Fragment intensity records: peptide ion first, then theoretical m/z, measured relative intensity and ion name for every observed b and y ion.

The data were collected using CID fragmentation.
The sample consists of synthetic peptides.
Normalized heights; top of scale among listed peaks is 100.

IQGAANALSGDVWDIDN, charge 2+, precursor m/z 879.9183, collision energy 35
(248.088 2) [y2]
(299.171 1) [b3]
(361.172 5) [y3]
(370.208 4) [b4]
(441.246 4) [b5]
(476.199 22) [y4]
(555.289 6) [b6]
(626.326 15) [b7]
(662.278 53) [y5]
(739.410 71) [b8]
(761.346 21) [y6]
(826.442 24) [b9]
(876.373 1) [y7]
(883.463 1) [b10]
(933.395 32) [y8]
(998.490 24) [b11]
(1020.427 100) [y9]
(1097.559 67) [b12]
(1133.511 24) [y10]
(1204.548 10) [y11]
(1283.638 57) [b13]
(1318.591 8) [y12]
(1389.628 6) [y13]
(1398.665 35) [b14]
(1460.665 1) [y14]
(1511.749 49) [b15]
(1517.687 5) [y15]
(1626.776 8) [b16]

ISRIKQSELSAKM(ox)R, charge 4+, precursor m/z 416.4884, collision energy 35
(150.755 1) [y3³⁺]
(161.581 1) [y2²⁺]
(174.434 1) [y4³⁺]
(175.119 5) [y1]
(200.139 1) [b5³⁺]
(201.123 2) [b2]
(203.444 1) [y5³⁺]
(225.628 1) [y3²⁺]
(241.139 1) [y6³⁺]
(261.147 2) [y4²⁺]
(284.153 1) [y7³⁺]
(299.705 3) [b5²⁺]
(304.663 5) [y5²⁺]
(313.164 1) [y8³⁺]
(322.154 3) [y2]
(355.850 8) [y9³⁺]
(357.224 3) [b3]
(361.205 18) [y6²⁺]
(363.735 9) [b6²⁺]
(381.556 5) [b10³⁺]
(398.548 10) [y10³⁺]
(405.235 11) [b11³⁺]
(407.251 13) [b7²⁺]
(425.726 2) [y7²⁺]
(436.243 2) [y11³⁺]
(450.249 5) [y3]
(469.242 16) [y8²⁺]
(470.309 5) [b4]
(471.772 12) [b8²⁺]
(488.277 6) [y12³⁺]
(517.287 100) [y13³⁺]
(521.286 7) [y4]
(528.314 2) [b9²⁺]
(533.271 10) [y9²⁺]
(571.830 3) [b10²⁺]
(597.319 1) [y10²⁺]
(598.404 9) [b5]
(607.349 1) [b11²⁺]
(608.318 3) [y5]
(671.396 1) [b12²⁺]
(721.403 1) [y6]
(726.462 1) [b6]
(813.494 1) [b7]
(850.445 1) [y7]
(937.477 1) [y8]
(942.537 1) [b8]

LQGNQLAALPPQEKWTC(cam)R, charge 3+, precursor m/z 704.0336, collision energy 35
(242.150 12) [b2]
(299.171 2) [b3]
(311.642 2) [y4²⁺]
(335.150 1) [y2]
(375.689 1) [y5²⁺]
(413.214 3) [b4]
(436.197 2) [y3]
(440.211 4) [y6²⁺]
(504.240 3) [y7²⁺]
(541.273 7) [b5]
(601.293 100) [y9²⁺]
(622.277 9) [y4]
(654.357 8) [b6]
(657.835 19) [y10²⁺]
(693.353 32) [y11²⁺]
(725.394 4) [b7]
(728.872 60) [y12²⁺]
(750.372 2) [y5]
(785.414 37) [y13²⁺]
(796.431 4) [b8]
(849.443 13) [y14²⁺]
(879.414 2) [y6]
(888.476 29) [b16²⁺]
(906.465 12) [y15²⁺]
(909.515 11) [b9]
(968.491 2) [b17²⁺]
(999.005 4) [y17²⁺]
(1006.568 2) [b10]
(1007.473 3) [y7]
(1103.621 1) [b11]
(1104.526 3) [y8]
(1201.578 11) [y9]
(1231.679 1) [b12]
(1314.662 1) [y10]
(1360.722 1) [b13]
(1385.699 1) [y11]
(1456.737 1) [y12]

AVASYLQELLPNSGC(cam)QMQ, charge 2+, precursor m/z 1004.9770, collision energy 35
(329.182 1) [b4]
(406.175 1) [y3]
(492.245 1) [b5]
(566.206 1) [y4]
(605.329 1) [b6]
(623.228 1) [y5]
(710.260 1) [y6]
(733.388 1) [b7]
(824.303 1) [y7]
(862.430 2) [b8]
(921.355 100) [y8]
(975.515 17) [b9]
(1034.439 23) [y9]
(1088.599 61) [b10]
(1147.523 3) [y10]
(1185.651 1) [b11]
(1276.566 3) [y11]
(1299.694 1) [b12]
(1386.726 1) [b13]
(1404.625 2) [y12]
(1443.748 1) [b14]
(1517.709 1) [y13]
(1603.778 1) [b15]
(1680.772 1) [y14]
(1731.837 1) [b16]
(1767.804 1) [y15]
(1862.878 1) [b17]

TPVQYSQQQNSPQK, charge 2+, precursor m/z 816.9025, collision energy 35
(275.171 2) [y2]
(298.176 8) [b3]
(372.224 31) [y3]
(415.212 1) [y7²⁺]
(426.235 16) [b4]
(459.256 24) [y4]
(479.241 1) [y8²⁺]
(522.757 1) [y9²⁺]
(573.299 25) [y5]
(589.298 21) [b5]
(604.289 4) [y10²⁺]
(668.318 19) [y11²⁺]
(676.330 5) [b6]
(701.358 21) [y6]
(717.852 17) [y12²⁺]
(766.379 29) [y13²⁺]
(804.389 8) [b7]
(829.416 25) [y7]
(932.447 11) [b8]
(957.475 23) [y8]
(1044.507 100) [y9]
(1060.506 12) [b9]
(1174.549 17) [b10]
(1207.570 84) [y10]
(1261.581 29) [b11]
(1335.629 29) [y11]
(1358.634 1) [b12]
(1434.697 9) [y12]
(1486.692 5) [b13]

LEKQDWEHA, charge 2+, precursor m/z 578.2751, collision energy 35
(227.114 12) [y2]
(243.134 10) [b2]
(250.147 1) [b4²⁺]
(271.622 1) [y4²⁺]
(329.135 1) [y5²⁺]
(356.156 4) [y3]
(371.229 3) [b3]
(393.164 1) [y6²⁺]
(400.701 1) [b6²⁺]
(457.212 100) [y7²⁺]
(465.222 1) [b7²⁺]
(499.287 15) [b4]
(521.733 18) [y8²⁺]
(533.751 80) [b8²⁺]
(542.236 54) [y4]
(614.314 21) [b5]
(657.263 21) [y5]
(785.321 25) [y6]
(800.394 8) [b6]
(913.416 26) [y7]
(929.436 14) [b7]
(1042.459 1) [y8]
(1066.495 1) [b8]

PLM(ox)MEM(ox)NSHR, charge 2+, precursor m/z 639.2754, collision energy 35
(211.144 8) [b2]
(312.178 11) [y2]
(358.180 9) [b3]
(395.169 3) [y6²⁺]
(399.210 14) [y3]
(460.689 3) [y7²⁺]
(489.220 12) [b4]
(513.253 23) [y4]
(534.207 100) [y8²⁺]
(552.220 17) [b9²⁺]
(590.749 70) [y9²⁺]
(618.263 26) [b5]
(660.288 15) [y5]
(765.298 12) [b6]
(789.331 19) [y6]
(879.341 13) [b7]
(920.371 15) [y7]
(966.373 4) [b8]
(1067.407 28) [y8]
(1103.432 21) [b9]
(1180.491 6) [y9]

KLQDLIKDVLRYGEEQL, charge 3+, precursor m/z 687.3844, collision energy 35
(242.186 4) [b2]
(243.140 8) [b4²⁺]
(260.160 3) [y2]
(356.224 1) [b6²⁺]
(370.245 3) [b3]
(389.203 3) [y3]
(420.271 1) [b7²⁺]
(477.785 9) [b8²⁺]
(485.272 12) [b4]
(504.261 1) [y8²⁺]
(518.246 2) [y4]
(527.319 11) [b9²⁺]
(553.796 3) [y9²⁺]
(575.267 3) [y5]
(583.861 5) [b10²⁺]
(598.356 17) [b5]
(611.309 2) [y10²⁺]
(661.911 31) [b11²⁺]
(675.357 7) [y11²⁺]
(711.440 15) [b6]
(731.899 1) [y12²⁺]
(738.330 9) [y6]
(743.443 12) [b12²⁺]
(771.954 10) [b13²⁺]
(788.441 12) [y13²⁺]
(836.475 38) [b14²⁺]
(839.535 6) [b7]
(845.954 5) [y14²⁺]
(894.432 8) [y7]
(900.996 100) [b15²⁺]
(909.983 18) [y15²⁺]
(954.562 2) [b8]
(965.026 91) [b16²⁺]
(966.525 40) [y16²⁺]
(1007.516 7) [y8]
(1053.630 1) [b9]
(1106.584 4) [y9]
(1166.714 1) [b10]
(1221.611 3) [y10]
(1322.815 1) [b11]
(1349.706 1) [y11]
(1671.943 1) [b14]
(1690.901 1) [y14]

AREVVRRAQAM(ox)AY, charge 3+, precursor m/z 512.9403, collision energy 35
(182.081 1) [y1]
(228.146 1) [b2]
(253.118 1) [y2]
(356.217 1) [b6²⁺]
(357.188 1) [b3]
(400.154 1) [y3]
(413.697 1) [y7²⁺]
(434.267 1) [b7²⁺]
(456.257 1) [b4]
(469.786 1) [b8²⁺]
(471.191 1) [y4]
(491.748 100) [y8²⁺]
(533.815 1) [b9²⁺]
(555.325 1) [b5]
(569.334 1) [b10²⁺]
(590.816 1) [y10²⁺]
(599.249 1) [y5]
(642.851 1) [b11²⁺]
(670.286 3) [y6]
(678.370 1) [b12²⁺]
(711.426 1) [b6]
(733.388 1) [y12²⁺]
(826.388 1) [y7]
(982.489 1) [y8]